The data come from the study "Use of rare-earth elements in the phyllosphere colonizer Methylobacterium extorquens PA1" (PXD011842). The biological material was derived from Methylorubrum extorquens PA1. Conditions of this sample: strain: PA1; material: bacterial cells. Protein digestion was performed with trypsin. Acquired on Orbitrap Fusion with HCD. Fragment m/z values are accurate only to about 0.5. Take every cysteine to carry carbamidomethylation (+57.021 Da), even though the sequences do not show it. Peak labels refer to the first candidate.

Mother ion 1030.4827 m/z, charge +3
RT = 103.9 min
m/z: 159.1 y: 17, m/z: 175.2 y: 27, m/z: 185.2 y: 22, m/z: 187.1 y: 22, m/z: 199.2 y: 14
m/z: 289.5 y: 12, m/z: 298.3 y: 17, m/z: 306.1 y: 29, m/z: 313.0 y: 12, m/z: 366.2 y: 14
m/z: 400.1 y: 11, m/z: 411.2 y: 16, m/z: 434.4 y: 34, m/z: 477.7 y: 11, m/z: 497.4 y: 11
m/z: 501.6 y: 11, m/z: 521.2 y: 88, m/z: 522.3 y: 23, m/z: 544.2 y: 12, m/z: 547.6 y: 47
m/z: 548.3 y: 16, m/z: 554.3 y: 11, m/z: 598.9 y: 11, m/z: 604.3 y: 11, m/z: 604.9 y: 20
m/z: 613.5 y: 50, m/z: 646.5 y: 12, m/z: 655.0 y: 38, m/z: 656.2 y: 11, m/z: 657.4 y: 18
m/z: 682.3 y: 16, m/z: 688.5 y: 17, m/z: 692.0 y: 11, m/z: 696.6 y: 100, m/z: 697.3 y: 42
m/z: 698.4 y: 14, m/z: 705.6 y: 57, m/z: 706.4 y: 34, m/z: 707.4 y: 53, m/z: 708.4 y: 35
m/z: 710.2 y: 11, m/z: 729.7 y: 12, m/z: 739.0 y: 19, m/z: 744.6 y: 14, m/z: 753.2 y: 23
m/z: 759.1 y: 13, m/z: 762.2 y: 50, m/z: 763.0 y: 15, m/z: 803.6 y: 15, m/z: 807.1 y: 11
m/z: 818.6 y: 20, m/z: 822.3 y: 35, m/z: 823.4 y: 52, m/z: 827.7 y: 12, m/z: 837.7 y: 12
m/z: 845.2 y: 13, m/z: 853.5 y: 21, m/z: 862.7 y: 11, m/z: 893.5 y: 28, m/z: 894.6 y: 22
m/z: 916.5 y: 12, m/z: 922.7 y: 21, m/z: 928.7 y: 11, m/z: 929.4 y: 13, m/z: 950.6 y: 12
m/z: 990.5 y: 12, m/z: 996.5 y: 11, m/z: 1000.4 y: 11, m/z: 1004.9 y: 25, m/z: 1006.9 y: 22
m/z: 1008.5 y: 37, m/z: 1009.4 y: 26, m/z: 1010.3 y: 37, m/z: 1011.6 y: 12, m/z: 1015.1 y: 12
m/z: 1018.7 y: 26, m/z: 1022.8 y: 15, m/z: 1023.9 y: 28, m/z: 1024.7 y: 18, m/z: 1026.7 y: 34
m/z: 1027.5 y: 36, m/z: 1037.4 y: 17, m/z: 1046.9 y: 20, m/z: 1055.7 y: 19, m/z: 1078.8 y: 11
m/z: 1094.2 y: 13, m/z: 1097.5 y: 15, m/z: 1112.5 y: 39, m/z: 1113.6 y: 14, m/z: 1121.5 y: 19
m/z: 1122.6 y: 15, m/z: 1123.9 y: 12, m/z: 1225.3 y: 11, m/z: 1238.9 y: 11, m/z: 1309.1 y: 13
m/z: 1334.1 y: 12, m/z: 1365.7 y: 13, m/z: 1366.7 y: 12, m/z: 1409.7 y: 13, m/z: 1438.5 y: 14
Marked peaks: 175.2 is y(1); 306.1 is y(2); 434.4 is y(3); 521.2 is y(4); 707.4 is y(5); 822.3 is y(6); 893.5 is y(7); 1008.5 is y(8); 1121.5 is y(9); 1365.7 is y(11); 366.2 is b(3); 497.4 is b(4); 554.3 is b(5); 682.3 is b(6); 853.5 is b(8); 1112.5 is b(11); 613.5 is b(12)^2; 827.7 is b(16)^2; 990.5 is y(8)-H2O; 1409.7 is b(14)-H2O; 705.6 is b(14)-H2O^2; 818.6 is b(16)-H2O^2; 1027.5 is a(10); 159.1 is immonium W; 522.3 is y(4) 13C; 1009.4 is y(8) 13C; 1113.6 is b(11) 13C; 1122.6 is y(9) 13C; 1366.7 is y(11) 13C
Putative IDs:
- HLDMGQGNTTGLTTILADELDADWSQMR 0.99
Modifications: none; Calculated mass: 3088.4230 Da; Share of listed intensity explained: 36%; Observed mass: 3088.426 Da